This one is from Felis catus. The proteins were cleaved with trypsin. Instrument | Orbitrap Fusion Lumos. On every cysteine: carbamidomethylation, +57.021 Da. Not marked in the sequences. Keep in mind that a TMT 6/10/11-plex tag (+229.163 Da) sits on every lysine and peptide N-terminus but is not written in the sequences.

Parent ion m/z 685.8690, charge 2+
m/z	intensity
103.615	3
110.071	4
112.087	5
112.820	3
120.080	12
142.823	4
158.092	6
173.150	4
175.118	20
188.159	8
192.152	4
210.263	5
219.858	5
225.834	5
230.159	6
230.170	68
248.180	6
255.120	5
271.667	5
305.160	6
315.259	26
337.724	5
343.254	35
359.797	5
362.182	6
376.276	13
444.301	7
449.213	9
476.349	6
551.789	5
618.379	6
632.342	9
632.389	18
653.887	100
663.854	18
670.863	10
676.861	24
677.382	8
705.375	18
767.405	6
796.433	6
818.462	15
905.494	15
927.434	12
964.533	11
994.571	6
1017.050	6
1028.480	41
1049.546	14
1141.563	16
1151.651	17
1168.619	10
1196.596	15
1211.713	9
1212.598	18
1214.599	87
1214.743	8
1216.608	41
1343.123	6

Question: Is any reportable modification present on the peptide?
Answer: No, none.

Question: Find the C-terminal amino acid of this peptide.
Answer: R = arginine.

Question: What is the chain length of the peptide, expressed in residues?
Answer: 10 residues in total.

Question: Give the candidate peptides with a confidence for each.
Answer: LTCTLSSGFR
Conf.: high, 99%
Could also be: none

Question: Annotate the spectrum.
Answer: tag ion at 230.170, y9 at 1028.480, b1 at 343.254, a1 at 315.259, p-H2O 2+ at 676.861, y1 at 175.118, b4 at 705.375, b6 at 905.494, b5 at 818.462, b8 at 1049.546, y8 at 927.434, immonium F at 120.080, y4-NH3 at 449.213, a4 at 677.382, b2 at 444.301, y2-NH3 at 305.160, y7 at 767.405, y3-NH3 at 362.182, y1-NH3 at 158.092, immonium R-NH3 at 112.087

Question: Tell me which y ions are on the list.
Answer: y1, y7, y8 and y9.

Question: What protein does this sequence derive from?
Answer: Ig-like domain-containing protein (A0ABI7XR15), residues 51 to 60.

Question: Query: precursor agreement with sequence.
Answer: Calc. m/z 685.8686, error +0.6 ppm.